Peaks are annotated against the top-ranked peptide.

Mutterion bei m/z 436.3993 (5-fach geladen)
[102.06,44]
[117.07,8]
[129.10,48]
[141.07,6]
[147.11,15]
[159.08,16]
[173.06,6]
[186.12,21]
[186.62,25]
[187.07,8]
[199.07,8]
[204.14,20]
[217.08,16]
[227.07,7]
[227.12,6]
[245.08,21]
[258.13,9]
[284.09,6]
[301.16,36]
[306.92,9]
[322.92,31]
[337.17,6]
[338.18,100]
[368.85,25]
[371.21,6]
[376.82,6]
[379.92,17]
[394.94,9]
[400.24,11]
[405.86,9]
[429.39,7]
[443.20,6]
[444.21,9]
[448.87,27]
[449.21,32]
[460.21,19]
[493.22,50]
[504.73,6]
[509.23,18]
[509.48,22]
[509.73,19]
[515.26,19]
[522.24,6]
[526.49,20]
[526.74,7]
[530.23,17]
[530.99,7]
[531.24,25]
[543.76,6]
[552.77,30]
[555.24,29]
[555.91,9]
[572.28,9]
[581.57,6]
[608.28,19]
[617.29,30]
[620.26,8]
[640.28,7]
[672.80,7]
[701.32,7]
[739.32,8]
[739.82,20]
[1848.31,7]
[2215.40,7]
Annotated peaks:
* 102.06 = imm(E)
* 117.07 = a2
* 129.10 = y1-H2O
* 147.11 = y1
* 159.08 = internal GE-CO
* 173.06 = internal DG
* 186.12 = y2-H2O
* 187.07 = internal GE
* 204.14 = y2
* 217.08 = internal ED-CO
* 227.07 = internal ED-H2O
* 245.08 = internal ED
* 258.13 = b5^2+
* 301.16 = b3
* 338.18 = y6^2+
* 368.85 = y10^3+
* 371.21 = internal RVD
* 400.24 = b4
* 444.21 = y4-H2O
* 460.21 = y8^2+
* 493.22 = y13^3+
* 515.26 = b5
* 543.76 = y10-H2O^2+
* 552.77 = y10^2+
* 555.24 = y15^3+
* 572.28 = b6
* 608.28 = y11-H2O^2+
* 617.29 = y11^2+
* 672.80 = y12-H2O^2+
* 701.32 = b7
* 739.32 = y13^2+
Top candidate: GSRVDGEDEEGKEDGREEGK [99%]
Modifications: none
Formula: C84H136N28O40
Monoisotopic mass: 2176.9469 Da
Precursor mass error: +6.1 ppm
Share of listed intensity explained: 61%
Bonds covered: 11 of 19
Protein: A-kinase anchor protein 8-like (AKAP8L, Q9ULX6)
Position in protein: 325-344
Residues whose order the peaks leave open: G1-R3, D8-E9, G11-K12, E13-D14, G15-E18

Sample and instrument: Source species: Homo sapiens. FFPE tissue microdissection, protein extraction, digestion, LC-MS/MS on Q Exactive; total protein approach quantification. Recorded for this sample: material: colorectal tissue, microdissected cells (FFPE); clinical group: adenoma. Proteins were cut into peptides with trypsin. The data were collected using HCD fragmentation.